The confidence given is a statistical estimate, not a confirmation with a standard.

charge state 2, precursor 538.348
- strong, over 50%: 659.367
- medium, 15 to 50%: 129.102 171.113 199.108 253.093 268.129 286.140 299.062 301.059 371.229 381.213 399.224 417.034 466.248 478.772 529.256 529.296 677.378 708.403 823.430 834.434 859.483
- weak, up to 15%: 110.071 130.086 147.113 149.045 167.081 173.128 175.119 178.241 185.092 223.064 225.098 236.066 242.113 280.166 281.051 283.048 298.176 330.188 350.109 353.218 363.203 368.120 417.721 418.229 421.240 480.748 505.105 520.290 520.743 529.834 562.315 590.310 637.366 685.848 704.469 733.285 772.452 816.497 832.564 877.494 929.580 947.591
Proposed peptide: KDKVVVFLK (0.90)
Modified residues: none | Cleavages seen: 5 of 8 | Source protein: Glutaredoxin-related protein 5, mitochondrial (GLRX5, Q86SX6) | Residues: 51-59
Explained peaks: 129.10 = y1-18; 947.59 = y8; 147.11 = y1; 529.83 = prec-17^2+; 832.56 = y7; 704.47 = y6; 816.50 = b7; 929.58 = b8; 130.09 = y1-17

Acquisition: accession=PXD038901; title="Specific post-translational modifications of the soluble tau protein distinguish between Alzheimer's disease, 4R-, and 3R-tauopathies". Sample from Homo sapiens. Sarkosyl fractionation of cortex; soluble tau immunoprecipitated (HJ8.7), insoluble pellet urea-solubilised; trypsin digestion; nanoLC C18, Orbitrap Fusion Lumos, DDA HCD for PTMs and SureQuant PRM with AQUA peptides for isoforms. Peptides were generated by digestion with trypsin. For these measurements the instrument was Orbitrap Fusion Lumos and fragmentation was done by HCD.